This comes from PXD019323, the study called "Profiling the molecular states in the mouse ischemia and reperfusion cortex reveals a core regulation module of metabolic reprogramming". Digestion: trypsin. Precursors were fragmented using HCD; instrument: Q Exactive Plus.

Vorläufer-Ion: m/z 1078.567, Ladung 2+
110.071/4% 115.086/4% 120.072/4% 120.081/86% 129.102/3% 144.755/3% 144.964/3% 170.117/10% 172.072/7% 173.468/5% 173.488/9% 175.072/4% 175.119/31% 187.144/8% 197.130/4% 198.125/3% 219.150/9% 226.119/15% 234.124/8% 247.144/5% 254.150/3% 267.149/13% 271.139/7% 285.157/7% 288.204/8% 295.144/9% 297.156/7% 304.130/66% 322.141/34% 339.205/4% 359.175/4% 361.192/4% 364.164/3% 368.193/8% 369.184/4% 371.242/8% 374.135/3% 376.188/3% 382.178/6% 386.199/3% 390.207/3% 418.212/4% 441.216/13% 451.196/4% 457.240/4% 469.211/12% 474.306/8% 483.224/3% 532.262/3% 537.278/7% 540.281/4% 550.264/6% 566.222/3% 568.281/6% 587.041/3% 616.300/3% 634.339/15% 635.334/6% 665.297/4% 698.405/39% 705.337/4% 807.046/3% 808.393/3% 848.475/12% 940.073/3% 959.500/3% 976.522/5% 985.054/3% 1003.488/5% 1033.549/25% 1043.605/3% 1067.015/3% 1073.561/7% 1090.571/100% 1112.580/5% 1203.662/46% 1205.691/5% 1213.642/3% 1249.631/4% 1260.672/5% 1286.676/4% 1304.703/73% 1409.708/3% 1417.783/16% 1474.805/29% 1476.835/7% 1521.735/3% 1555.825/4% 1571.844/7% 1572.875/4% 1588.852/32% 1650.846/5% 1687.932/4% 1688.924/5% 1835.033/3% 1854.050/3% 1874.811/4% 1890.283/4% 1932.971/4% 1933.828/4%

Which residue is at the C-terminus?
Arginine, written R.

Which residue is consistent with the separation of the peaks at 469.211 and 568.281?
The spacing comes out at 99.070. That corresponds to valine (V), residue mass 99.068.

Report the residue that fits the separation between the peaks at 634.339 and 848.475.
The spacing comes out at 214.136. That corresponds to lysine (K) with hydroxyisobutyrylation, residue mass 214.132.

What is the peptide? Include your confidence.
SSFFVNGLTLGGQK[hydroxyisobutyryl]C[Carbamidomethyl]SVIR, 90%

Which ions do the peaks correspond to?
[(175.119, "y1+"), (288.204, "y2+"), (474.306, "y4+"), (634.339, "y5+"), (848.475, "y6+"), (976.522, "y7+"), (1033.549, "y8+"), (1090.571, "y9+"), (1203.662, "y10+"), (1304.703, "y11+"), (1417.783, "y12+"), (1474.805, "y13+"), (1588.852, "y14+"), (1687.932, "y15+"), (175.072, "b2+"), (322.141, "b3+"), (469.211, "b4+"), (568.281, "b5+"), (959.500, "y7-NH3+"), (1073.561, "y9-NH3+"), (537.278, "y9-NH3++"), (1286.676, "y11-H2O+"), (1571.844, "y14-NH3+"), (304.130, "b3-H2O+"), (451.196, "b4-H2O+"), (550.264, "b5-H2O+"), (665.297, "b6-NH3+"), (441.216, "a4+"), (540.281, "a5+"), (172.072, "NG internal"), (219.150, "FV-CO internal"), (247.144, "FV internal"), (267.149, "FF-CO internal"), (271.139, "VNG internal"), (285.157, "NGL internal"), (295.144, "FF internal"), (364.164, "SFF-H2O internal"), (382.178, "SFF internal"), (418.212, "FVNG internal"), (457.240, "GGQK[hydroxyisobutyryl] internal"), (120.081, "Imm-F"), (1688.924, "y15+ isotope")]